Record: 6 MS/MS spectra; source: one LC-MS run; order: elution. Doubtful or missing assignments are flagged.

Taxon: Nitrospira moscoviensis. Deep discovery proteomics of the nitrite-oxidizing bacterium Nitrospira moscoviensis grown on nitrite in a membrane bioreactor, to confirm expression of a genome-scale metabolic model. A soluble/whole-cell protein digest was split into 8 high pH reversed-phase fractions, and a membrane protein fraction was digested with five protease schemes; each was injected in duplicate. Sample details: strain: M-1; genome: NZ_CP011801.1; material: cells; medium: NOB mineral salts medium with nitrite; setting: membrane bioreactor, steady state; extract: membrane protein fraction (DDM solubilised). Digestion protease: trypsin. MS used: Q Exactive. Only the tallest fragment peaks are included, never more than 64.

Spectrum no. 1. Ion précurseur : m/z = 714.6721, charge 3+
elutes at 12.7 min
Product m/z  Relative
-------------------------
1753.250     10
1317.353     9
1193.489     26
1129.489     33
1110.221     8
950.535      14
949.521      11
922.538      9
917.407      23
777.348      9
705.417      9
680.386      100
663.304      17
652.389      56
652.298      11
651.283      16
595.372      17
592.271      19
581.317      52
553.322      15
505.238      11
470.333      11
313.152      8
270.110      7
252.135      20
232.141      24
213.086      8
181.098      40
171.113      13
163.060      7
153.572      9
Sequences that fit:
- (+57.02)-RAAPGAVPTAPDGM(+15.99)NASGSEGR (35%)
- another sequence or form (65%)
Ions assigned:
680.386,b7
652.389,a7
581.317,b6
181.098,y3²⁺
1129.489,y12-CH4SO
1193.489,y12
232.141,y2
917.407,y10-CH4SO
592.271,y6
663.304,y7
553.322,a6
171.113,internal AV
949.521,b10
505.238,y5
777.348,y8
213.086,internal PD
270.110,internal PDG

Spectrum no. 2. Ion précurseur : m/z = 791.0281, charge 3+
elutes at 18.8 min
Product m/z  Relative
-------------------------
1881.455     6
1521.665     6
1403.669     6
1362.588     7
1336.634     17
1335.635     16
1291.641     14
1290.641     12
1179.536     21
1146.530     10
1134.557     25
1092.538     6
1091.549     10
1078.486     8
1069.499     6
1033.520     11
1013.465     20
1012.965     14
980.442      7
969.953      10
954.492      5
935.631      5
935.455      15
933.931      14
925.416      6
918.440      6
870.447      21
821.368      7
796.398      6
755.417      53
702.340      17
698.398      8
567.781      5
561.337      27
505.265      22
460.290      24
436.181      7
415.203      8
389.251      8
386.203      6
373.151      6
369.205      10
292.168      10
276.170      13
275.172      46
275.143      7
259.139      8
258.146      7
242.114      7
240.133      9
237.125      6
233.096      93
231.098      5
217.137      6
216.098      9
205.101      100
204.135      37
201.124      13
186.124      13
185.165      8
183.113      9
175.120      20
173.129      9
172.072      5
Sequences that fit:
- TMISAGGYADTRPVESNDTEAGK as its M+1 isotope (35%)
- another sequence or form (65%)
Ions assigned:
205.101,a2
233.096,b2
275.172,y3
204.135,y2
505.265,y5
1013.465,y20²⁺+i
702.340,y13²⁺
1012.965,y20²⁺
933.931,y18²⁺
201.124,internal IS
186.124,y2-H2O
1146.530,y11
183.113,internal IS-H2O
173.129,internal IS-CO
216.098,internal SAG
415.203,b4-H2O
258.146,y3-NH3
821.368,y8
925.416,y18-NH3²⁺
386.203,y4-H2O
1403.669,y13
1069.499,y21²⁺
231.098,internal TE

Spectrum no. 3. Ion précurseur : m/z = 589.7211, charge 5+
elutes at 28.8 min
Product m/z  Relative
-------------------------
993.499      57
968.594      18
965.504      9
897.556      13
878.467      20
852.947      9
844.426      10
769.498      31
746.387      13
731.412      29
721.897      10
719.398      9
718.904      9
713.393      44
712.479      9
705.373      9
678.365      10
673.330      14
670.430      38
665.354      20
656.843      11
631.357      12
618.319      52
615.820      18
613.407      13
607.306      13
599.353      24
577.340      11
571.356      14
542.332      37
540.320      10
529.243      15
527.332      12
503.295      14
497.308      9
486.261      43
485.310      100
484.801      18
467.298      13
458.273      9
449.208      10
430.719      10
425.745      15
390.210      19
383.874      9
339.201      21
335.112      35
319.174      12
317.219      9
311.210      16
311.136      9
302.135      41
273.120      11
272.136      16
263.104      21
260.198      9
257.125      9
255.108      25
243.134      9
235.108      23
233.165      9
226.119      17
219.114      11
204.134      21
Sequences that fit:
- DRLTINM(+15.99)VDRVLFDSGQAQVK(+57.02)PAGLK (70%)
- another sequence or form (30%)
Ions assigned:
485.310,y5
713.393,b6
670.430,y6
769.498,y7
255.108,b2-NH3
599.353,b5
235.108,internal FD-CO
263.104,internal FD
665.354,b11²⁺
968.594,y9
615.820,b10²⁺
484.801,y9²⁺
226.119,internal PAG
272.136,b2
571.356,a5
607.306,b10-NH3²⁺
897.556,y8
273.120,internal SGQ
577.340,y11²⁺
656.843,b11-NH3²⁺
678.365,y13²⁺
844.426,b14-NH3²⁺
721.897,b12²⁺
430.719,b7²⁺
540.320,y10-NH3²⁺
257.125,internal GQA
317.219,y3
260.198,y2
852.947,b14²⁺

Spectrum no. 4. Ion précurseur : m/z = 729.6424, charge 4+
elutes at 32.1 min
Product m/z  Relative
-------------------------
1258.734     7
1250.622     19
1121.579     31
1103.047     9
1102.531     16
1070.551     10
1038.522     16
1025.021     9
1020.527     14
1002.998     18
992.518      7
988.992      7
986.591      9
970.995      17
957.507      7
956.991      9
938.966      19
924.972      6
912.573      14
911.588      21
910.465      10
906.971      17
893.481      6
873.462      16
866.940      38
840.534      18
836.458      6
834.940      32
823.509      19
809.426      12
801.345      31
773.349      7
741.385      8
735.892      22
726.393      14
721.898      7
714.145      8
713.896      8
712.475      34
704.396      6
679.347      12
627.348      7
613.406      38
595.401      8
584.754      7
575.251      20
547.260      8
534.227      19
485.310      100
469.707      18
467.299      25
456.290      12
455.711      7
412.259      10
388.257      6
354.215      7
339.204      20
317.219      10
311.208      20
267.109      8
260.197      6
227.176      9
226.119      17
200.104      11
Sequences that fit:
- (+27.99)-DRLTINM(+15.99)VDRVLFDSGQAQVKPAGLK (60%)
- DRLT(+27.99)INM(+15.99)VDRVLFDSGQAQVKPAGLK (5%)
- another sequence or form (35%)
The peaks do not settle the modification site.
Ions assigned for the first candidate:
485.310,y5
866.940,b14²⁺
613.406,y6
712.475,y7
735.892,b12²⁺
339.204,internal PAGL
823.509,y8-NH3
938.966,b16²⁺
1002.998,b17²⁺
840.534,y8
226.119,internal PAG
1102.531,b9
1038.522,b18²⁺
456.290,y9²⁺
809.426,b13²⁺
679.347,b11²⁺
200.104,internal QA
412.259,y8-NH3²⁺
910.465,b15²⁺
317.219,y3
741.385,b6
627.348,b5
354.215,internal KPAG
388.257,y4
260.197,y2

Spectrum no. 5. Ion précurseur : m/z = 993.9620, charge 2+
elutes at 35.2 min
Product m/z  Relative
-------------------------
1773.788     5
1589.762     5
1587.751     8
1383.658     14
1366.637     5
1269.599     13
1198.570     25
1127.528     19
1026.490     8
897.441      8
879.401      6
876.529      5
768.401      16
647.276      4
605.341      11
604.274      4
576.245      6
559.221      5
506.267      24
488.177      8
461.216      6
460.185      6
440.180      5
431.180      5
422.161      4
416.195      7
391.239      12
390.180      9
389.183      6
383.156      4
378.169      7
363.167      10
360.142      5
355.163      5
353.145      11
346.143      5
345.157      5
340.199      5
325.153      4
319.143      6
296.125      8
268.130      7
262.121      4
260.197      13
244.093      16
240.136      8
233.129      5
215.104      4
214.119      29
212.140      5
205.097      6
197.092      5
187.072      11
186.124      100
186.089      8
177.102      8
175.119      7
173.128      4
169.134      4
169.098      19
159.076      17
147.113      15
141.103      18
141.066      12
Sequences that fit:
- NVN(+0.98)AGFNAATEEYVDMIK (90%)
Intensity explained: 69%
Cleavages seen: 14 of 17
Organism: Nitrospira moscoviensis
Stretches of unproven order: N1-V2, N3-A4, G5-F6
Ions assigned:
186.124,a2
214.119,b2
1198.570,y10
506.267,y4
1127.528,y9
159.076,internal N(+0.98)A-CO
768.401,y6
244.093,internal N(+0.98)AG
147.113,y1
1383.658,y12
1269.599,y11
260.197,y2
391.239,y3
605.341,y5
187.072,internal N(+0.98)A
390.180,internal AGFN
1587.751,y14
897.441,y7
186.089,internal NA
1026.490,y8
177.102,internal GF-CO
378.169,internal YVD
205.097,internal GF
319.143,internal GFN
360.142,internal TEE
440.180,b5-NH3
346.143,internal VDM
1366.637,y12-NH3
197.092,b2-NH3
1773.788,y16
431.180,internal ATEE
215.104,internal VN(+0.98)
262.121,internal FN
383.156,b4-NH3
604.274,b6

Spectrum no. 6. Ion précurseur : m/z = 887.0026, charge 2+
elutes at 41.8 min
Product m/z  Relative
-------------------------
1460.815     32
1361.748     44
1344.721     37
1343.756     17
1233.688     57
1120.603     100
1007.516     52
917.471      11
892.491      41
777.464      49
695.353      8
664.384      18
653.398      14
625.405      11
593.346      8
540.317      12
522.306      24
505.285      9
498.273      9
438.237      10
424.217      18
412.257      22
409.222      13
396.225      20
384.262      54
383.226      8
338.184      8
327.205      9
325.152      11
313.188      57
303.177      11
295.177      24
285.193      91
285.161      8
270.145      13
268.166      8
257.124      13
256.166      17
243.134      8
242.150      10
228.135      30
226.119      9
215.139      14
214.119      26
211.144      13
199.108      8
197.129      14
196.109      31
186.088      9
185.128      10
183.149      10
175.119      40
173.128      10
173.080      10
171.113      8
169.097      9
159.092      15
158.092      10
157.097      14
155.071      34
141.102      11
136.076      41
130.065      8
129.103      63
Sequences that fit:
- (+27.99)-KGVVQILDDLAALAYR (85%)
- another sequence or form (15%)
Intensity explained: 76%
Cleavages seen: 15 of 15
Organism: Nitrospira moscoviensis
Stretches of unproven order: none
Ions assigned:
1120.603,y10
285.193,a3
129.103,a1
1233.688,y11
313.188,b3
384.262,a4
1007.516,y9
777.464,y7
1361.748,y12
892.491,y8
136.076,imm(Y)
175.119,y1
1344.721,y12-NH3
1460.815,y13
196.109,b2-H2O
228.135,internal VQ
214.119,b2
295.177,b3-H2O
522.306,y4
412.257,b4
664.384,y6
256.166,internal GVV
653.398,b6
157.097,b1
409.222,y3
540.317,b5
625.405,a6
158.092,y1-NH3
185.128,internal LA
242.150,internal QI
438.237,y8-NH3²⁺
327.205,internal VVQ
505.285,y4-NH3
338.184,y2
593.346,y5